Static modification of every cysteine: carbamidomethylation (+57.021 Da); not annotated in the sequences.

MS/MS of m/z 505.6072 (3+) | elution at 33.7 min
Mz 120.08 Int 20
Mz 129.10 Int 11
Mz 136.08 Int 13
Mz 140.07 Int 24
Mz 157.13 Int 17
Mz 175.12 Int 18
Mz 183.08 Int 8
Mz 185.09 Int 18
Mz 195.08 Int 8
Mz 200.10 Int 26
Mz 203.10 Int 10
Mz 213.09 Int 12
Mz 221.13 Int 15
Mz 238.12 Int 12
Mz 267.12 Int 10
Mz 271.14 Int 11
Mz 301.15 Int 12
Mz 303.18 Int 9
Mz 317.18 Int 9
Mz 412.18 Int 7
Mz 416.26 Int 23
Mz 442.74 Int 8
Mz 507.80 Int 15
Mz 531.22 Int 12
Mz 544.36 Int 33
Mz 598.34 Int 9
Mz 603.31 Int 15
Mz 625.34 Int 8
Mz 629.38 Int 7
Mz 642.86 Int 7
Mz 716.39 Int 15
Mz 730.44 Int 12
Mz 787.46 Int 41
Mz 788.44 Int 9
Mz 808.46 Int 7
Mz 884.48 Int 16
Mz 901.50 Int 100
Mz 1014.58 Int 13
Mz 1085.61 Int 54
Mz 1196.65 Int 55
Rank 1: ETAQAINGWKLQR
Confidence in the match: 99%
Theoretical neutral mass: 1513.8001 Da | Error: -0.2 ppm | Explained intensity: 66% | Protein: Large ribosomal subunit protein uL22 (SMACR_02562, A0A8S8ZDH9) | Position in protein: 31-43 | Neutral mass: 1513.800 Da
Interpreted peaks: 175.12: y1, 303.18: y2, 416.26: y3, 544.36: y4, 730.44: y5, 787.46: y6, 901.50: y7, 1014.58: y8, 507.80: y8++, 1085.61: y9, 642.86: y11++, 884.48: y7-NH3, 442.74: y7-NH3++, 1196.65: y10-NH3, 213.09: b2-H2O, 412.18: b4-H2O, 203.10: a2, 200.10: AQ internal, 271.14: AQA internal, 301.15: TAQ internal

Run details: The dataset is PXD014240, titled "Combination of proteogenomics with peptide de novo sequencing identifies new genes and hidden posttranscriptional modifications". Taxonomy: Sordaria macrospora. The sample: strain: R19027 (wild type); genotype: wild type; genome: PRJNA391581; material: mycelium; time: 7 days; medium: BMM liquid medium; method: trypsin digestion, pH 8. The digest was prepared with trypsin.